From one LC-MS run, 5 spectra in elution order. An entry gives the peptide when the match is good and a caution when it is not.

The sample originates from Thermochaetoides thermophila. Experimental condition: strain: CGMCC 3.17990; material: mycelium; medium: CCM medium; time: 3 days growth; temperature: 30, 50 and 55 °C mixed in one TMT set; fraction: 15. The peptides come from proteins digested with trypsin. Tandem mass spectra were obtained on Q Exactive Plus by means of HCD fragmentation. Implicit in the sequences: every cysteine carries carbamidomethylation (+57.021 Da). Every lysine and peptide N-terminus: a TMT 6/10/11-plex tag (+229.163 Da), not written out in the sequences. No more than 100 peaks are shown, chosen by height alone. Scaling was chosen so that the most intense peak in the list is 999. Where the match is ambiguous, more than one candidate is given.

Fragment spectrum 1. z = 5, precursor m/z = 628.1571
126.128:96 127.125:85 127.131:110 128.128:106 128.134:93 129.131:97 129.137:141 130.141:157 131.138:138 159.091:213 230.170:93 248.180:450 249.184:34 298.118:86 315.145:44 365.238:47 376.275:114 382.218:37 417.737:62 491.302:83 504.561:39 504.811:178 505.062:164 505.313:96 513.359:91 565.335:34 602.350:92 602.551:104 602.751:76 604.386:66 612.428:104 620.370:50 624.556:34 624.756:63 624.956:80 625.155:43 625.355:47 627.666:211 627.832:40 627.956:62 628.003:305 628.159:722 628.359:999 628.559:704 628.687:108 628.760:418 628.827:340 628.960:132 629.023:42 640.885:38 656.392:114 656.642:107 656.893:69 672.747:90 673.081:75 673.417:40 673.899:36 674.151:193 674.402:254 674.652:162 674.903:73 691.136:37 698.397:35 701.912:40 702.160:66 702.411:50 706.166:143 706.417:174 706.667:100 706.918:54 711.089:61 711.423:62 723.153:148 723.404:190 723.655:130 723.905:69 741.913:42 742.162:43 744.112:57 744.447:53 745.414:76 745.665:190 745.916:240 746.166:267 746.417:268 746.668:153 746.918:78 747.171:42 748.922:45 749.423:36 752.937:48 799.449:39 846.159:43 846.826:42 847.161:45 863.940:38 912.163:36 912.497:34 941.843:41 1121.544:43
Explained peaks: none
Interpretation: not identified
Precursor neutral mass: 3135.749 Da

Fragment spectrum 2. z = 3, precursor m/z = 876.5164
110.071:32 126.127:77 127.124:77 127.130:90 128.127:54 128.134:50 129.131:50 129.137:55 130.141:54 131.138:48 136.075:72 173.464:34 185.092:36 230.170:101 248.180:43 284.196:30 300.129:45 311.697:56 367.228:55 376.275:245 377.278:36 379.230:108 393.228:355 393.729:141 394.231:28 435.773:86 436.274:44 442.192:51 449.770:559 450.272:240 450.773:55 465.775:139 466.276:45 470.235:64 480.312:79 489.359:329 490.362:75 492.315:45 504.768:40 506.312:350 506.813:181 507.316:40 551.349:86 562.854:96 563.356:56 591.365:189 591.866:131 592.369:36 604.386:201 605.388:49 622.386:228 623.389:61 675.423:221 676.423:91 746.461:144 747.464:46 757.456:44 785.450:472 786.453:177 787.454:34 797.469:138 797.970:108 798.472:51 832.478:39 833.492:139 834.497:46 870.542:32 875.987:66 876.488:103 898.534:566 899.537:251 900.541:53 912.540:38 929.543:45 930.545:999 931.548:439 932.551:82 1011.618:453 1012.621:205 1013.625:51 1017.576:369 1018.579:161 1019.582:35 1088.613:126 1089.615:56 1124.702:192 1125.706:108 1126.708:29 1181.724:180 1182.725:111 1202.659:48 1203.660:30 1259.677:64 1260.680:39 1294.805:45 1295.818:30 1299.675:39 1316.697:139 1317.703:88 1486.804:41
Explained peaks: none
Interpretation: none found
Precursor neutral mass: 2626.527 Da

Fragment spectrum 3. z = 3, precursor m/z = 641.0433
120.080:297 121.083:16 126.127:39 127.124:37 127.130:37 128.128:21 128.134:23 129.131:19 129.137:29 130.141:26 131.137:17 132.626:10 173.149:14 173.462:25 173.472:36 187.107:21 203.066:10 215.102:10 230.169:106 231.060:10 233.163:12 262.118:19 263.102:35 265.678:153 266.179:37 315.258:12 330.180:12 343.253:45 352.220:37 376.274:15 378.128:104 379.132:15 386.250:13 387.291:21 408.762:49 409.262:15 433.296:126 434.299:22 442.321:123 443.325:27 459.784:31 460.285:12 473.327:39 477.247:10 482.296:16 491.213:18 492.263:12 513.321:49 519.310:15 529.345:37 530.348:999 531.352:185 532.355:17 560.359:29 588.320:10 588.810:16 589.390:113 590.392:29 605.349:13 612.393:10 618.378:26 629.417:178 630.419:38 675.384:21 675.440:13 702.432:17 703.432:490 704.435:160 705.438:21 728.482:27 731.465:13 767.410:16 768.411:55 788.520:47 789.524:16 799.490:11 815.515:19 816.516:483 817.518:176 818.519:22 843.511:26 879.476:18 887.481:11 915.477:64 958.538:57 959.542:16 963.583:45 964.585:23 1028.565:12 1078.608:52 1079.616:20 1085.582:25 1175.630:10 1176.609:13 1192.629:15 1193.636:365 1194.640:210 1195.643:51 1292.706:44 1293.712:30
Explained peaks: none
Interpretation: no confident match
Precursor neutral mass: 1920.108 Da

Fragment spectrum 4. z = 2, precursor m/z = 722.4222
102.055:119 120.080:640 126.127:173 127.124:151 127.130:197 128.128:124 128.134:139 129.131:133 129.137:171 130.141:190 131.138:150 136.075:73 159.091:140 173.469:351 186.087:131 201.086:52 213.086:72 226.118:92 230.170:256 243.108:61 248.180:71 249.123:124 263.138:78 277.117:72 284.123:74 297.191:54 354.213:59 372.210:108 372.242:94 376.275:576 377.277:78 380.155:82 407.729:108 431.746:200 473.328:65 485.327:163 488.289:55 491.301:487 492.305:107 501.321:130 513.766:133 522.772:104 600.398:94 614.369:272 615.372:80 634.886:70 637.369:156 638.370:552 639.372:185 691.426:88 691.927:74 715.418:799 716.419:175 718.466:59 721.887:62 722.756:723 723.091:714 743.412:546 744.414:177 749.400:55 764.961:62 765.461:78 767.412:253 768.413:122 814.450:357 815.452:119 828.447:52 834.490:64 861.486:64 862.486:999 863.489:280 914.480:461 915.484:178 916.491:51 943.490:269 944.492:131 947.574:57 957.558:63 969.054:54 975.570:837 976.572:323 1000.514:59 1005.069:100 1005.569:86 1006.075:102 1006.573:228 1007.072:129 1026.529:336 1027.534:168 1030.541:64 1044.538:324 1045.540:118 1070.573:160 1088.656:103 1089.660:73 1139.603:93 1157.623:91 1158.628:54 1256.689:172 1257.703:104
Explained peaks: none
Interpretation: no peptide assigned
Precursor neutral mass: 1442.830 Da

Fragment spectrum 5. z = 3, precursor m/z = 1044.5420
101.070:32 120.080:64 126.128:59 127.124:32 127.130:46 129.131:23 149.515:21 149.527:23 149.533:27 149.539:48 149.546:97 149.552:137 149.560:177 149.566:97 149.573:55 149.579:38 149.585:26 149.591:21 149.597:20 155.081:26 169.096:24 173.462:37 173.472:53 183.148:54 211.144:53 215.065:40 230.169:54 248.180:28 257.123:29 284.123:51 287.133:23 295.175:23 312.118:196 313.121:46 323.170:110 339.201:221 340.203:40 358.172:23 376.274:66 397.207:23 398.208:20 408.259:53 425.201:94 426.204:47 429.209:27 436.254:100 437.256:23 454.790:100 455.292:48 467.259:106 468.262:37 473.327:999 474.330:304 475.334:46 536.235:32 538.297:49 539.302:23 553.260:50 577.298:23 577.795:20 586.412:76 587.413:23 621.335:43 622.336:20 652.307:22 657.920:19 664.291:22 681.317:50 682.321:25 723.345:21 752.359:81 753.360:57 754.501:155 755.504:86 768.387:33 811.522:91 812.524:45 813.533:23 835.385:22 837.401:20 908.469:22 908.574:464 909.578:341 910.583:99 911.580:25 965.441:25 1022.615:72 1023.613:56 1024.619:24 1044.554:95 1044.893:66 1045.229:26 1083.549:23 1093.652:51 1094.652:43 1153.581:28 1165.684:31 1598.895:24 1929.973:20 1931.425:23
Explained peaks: none
Interpretation: unassigned
Precursor neutral mass: 3130.604 Da